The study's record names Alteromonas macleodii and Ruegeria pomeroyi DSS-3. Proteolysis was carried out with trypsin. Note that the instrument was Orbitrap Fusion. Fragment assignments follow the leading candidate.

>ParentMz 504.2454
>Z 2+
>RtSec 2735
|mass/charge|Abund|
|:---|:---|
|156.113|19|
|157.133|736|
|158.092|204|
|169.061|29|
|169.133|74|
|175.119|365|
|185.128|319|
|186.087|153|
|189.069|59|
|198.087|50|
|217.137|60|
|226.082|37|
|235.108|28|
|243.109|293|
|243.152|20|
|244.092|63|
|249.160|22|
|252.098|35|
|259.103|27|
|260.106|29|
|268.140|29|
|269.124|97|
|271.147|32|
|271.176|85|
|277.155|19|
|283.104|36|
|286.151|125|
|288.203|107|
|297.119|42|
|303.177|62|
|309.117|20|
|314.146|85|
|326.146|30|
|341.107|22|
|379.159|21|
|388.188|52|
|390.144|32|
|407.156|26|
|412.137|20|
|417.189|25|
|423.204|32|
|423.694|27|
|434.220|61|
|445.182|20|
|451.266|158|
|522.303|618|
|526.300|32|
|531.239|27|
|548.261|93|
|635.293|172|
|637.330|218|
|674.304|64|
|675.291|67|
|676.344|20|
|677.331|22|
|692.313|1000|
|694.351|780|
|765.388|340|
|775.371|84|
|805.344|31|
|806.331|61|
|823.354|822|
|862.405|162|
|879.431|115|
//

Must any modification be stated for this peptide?
Nope.

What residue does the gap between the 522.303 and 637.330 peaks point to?
The observed gap, 115.027, agrees with the residue mass of aspartate (D), 115.027.

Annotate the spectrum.
y1-NH3 158.092, y1 175.119, internal-AN 186.087, b3-NH3 226.082, internal-AY 235.108, b3 243.109, internal-AGD 244.092, internal-YL-CO 249.160, y2-NH3 271.176, internal-YL 277.155, a4 286.151, y2 288.203, b4-NH3 297.119, b4 314.146, internal-GDAY 407.156, y3 451.266, y4 522.303, y5 637.330, y6-H2O 676.344, y6-NH3 677.331, y6 694.351, y7 765.388, y8-NH3 862.405, y8 879.431

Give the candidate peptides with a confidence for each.
GANAGDAYLR [90%]
Probably mixed in: ALMGSNMQR [z=2] - b2 185.128, y2 303.177, y3 434.220, y4 548.261, y5 635.293, y6 692.313, y7 823.354